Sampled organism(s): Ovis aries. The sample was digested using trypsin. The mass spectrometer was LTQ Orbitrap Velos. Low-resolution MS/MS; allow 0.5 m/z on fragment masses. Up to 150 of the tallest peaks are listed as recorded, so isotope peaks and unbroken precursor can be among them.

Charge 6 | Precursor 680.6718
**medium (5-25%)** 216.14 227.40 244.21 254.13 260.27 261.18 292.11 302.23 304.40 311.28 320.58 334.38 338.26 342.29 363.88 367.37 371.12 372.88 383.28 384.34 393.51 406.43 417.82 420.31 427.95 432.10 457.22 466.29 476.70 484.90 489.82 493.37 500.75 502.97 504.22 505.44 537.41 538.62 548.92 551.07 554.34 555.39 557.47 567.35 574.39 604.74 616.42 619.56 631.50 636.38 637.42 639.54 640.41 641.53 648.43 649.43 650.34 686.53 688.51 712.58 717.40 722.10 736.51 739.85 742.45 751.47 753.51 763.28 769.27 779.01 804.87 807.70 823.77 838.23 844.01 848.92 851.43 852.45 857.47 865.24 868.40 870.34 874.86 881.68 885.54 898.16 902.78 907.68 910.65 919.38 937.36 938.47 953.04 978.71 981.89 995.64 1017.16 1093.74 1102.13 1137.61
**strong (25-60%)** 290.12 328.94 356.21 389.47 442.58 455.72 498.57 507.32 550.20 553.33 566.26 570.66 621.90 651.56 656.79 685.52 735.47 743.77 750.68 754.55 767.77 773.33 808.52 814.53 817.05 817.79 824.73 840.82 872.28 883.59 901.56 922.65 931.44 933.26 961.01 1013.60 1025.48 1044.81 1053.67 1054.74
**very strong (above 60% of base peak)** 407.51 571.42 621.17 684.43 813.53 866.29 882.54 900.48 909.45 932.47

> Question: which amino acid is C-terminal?
The residue is arginine (R).

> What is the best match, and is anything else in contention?
FAHTNIESLVNKYDDDGEGITLFRPSHLTNKFEDR (0.99)

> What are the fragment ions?
y2 +DR 290.12
y4 +FE 566.26
y6 +NK 808.52
y7 +T 909.45
b3 +FAH 356.21
b4 +T 457.22
b5 +N 571.42
b6 +I 684.43
b7 +E 813.53
b7^2 407.51
b8 +S 900.48
b9 +L 1013.60
b19^2 1053.67
y4 iso1 567.35
b6 iso1 685.52
b7 iso1 814.53